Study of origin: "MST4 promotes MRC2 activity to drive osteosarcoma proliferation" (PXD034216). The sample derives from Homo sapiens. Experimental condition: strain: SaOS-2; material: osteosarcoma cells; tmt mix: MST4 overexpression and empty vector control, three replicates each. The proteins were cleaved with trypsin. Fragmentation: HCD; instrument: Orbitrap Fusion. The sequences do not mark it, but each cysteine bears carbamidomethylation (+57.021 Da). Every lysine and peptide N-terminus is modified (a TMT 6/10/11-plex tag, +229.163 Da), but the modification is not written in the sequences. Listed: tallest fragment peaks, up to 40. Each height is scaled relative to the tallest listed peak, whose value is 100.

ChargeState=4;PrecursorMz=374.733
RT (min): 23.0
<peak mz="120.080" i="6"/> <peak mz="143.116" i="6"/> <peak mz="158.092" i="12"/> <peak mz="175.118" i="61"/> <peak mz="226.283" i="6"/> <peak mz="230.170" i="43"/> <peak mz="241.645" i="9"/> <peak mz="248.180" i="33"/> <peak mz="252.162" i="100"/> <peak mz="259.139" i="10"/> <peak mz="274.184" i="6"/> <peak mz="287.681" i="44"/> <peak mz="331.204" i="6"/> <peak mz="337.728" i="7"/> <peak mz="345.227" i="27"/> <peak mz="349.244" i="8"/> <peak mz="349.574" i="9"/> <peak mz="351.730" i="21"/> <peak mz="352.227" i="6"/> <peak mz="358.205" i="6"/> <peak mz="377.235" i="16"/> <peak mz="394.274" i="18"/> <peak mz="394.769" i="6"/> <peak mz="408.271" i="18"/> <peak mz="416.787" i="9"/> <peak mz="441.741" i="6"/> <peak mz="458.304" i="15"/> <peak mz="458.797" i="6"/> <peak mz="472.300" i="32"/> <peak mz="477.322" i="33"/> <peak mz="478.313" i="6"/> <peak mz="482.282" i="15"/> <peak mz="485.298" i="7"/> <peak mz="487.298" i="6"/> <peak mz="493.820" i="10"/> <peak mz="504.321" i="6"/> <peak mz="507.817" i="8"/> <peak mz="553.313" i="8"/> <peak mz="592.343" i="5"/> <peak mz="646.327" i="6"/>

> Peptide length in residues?
9 residues in total.

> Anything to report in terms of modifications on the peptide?
No, none to report.

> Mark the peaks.
y(1)-NH3 = 158.09 | y(1) = 175.12 | whole tag = 230.17 | y(4)++ = 241.65 | y(3) = 345.23 | b(2)++ = 351.73 | b(3)++ = 408.27 | b(4)++ = 472.30 | y(4) = 482.28 | b(5)++ = 507.82 | y(5) = 553.31

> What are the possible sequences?
DKLQAHGIR
Estimated confidence: confident
Other possibilities: none

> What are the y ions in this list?
y1, y3, y4 and y5.

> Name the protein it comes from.
Uridine 5'-monophosphate synthase (UMPS, P11172), residues 161 to 169.

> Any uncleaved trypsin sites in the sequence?
The enzyme failed to cut after K2, giving a count of 1.

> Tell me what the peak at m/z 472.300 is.
At m/z 472.300 the ion is b(4)++, which denotes the first 4 residues (DKLQ), charge 2+.